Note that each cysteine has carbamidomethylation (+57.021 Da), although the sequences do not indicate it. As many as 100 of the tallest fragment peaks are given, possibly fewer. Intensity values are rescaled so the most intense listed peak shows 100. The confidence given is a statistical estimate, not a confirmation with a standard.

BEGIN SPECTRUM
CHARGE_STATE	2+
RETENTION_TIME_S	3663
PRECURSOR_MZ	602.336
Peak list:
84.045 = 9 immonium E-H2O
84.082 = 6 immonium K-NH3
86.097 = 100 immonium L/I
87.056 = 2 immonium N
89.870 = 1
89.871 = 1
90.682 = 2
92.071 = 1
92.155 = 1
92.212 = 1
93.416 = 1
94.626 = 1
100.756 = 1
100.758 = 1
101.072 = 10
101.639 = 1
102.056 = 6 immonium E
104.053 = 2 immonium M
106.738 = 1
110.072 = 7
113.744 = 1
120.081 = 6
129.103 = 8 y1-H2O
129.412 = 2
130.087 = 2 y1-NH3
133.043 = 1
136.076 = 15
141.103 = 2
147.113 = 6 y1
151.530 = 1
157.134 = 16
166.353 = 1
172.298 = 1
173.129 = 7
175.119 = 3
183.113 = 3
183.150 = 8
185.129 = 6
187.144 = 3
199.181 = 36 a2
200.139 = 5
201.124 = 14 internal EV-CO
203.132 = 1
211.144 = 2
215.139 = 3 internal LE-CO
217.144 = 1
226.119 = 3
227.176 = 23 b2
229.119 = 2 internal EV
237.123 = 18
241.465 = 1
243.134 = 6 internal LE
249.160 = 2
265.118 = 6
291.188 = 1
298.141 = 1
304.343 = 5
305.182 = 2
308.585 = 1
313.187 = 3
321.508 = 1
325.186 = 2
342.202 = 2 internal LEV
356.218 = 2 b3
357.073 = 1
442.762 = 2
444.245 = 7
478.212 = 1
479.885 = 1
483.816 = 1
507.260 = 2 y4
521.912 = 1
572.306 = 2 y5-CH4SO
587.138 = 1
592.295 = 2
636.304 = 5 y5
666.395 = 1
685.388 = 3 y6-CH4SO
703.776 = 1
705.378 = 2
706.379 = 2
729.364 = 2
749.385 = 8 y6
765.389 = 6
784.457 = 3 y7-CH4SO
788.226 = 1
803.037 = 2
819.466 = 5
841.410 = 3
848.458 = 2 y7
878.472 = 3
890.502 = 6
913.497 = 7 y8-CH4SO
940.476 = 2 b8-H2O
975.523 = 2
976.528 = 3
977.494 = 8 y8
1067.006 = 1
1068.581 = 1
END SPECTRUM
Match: ILEVIENM[Oxidation]VK (0.99)
Cleavages seen: 6 of 9
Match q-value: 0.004
Observed mass: 1202.657 Da
Residues whose order the peaks leave open: N7-V9

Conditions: The digest was prepared with trypsin. Acquired on Q Exactive.